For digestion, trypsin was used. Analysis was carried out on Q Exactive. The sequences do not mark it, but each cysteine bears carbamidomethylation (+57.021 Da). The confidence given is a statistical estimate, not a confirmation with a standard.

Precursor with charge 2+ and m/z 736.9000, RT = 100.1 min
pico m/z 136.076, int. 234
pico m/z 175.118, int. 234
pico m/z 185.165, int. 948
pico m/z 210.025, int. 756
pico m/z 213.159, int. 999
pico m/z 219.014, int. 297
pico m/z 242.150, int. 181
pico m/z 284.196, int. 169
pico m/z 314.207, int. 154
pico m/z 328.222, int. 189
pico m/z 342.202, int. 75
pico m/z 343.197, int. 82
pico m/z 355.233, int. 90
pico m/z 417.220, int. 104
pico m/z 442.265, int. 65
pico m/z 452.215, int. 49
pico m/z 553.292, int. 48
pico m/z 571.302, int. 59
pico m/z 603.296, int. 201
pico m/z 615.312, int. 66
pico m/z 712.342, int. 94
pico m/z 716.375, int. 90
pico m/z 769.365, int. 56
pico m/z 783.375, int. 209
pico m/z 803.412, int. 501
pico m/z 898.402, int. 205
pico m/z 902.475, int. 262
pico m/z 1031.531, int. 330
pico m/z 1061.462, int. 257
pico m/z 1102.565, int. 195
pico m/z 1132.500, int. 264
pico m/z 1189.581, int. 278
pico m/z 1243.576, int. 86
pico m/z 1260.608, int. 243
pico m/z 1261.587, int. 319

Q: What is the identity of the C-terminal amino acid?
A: It is arginine (R).

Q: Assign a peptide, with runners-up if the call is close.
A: VLASAEVSLWNQR
Reliability: near certain, 99%

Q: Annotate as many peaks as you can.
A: 213.159 b2, 185.165 a2, 803.412 y6, 1031.531 y8, 1189.581 y10, 902.475 y7, 1260.608 y11, 175.118 y1, 603.296 y4, 1102.565 y9, 284.196 b3, 417.220 y3, 716.375 y5, 343.197 int(LASA), 442.265 b5, 571.302 b6, 553.292 b6-18

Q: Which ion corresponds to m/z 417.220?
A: The m/z 417.220 peak is y3, meaning the last 3 residues (NQR), charge 1+.